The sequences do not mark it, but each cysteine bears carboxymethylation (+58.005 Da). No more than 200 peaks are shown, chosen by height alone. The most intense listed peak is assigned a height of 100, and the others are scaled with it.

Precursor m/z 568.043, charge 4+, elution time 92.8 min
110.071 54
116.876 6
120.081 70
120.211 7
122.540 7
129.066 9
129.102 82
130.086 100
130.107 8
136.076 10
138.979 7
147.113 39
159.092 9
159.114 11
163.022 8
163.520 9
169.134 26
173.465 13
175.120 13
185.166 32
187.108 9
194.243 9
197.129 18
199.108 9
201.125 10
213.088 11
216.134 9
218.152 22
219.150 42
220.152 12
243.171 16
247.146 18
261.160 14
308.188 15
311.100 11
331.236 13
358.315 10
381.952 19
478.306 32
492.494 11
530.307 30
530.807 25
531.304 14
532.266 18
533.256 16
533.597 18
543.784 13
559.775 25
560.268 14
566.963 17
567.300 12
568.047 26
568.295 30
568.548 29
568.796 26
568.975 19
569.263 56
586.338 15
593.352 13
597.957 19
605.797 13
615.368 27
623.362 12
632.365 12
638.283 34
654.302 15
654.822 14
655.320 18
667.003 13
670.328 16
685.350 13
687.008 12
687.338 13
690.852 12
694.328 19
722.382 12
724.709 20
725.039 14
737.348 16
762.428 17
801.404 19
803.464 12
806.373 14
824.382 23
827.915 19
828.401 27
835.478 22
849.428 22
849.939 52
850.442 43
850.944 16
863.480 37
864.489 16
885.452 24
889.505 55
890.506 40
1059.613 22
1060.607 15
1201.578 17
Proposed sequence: no reliable match
Measured neutral mass: 2268.143 Da

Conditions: The sample comes from Homo sapiens. Cleaved with trypsin. The instrument used was Orbitrap Fusion.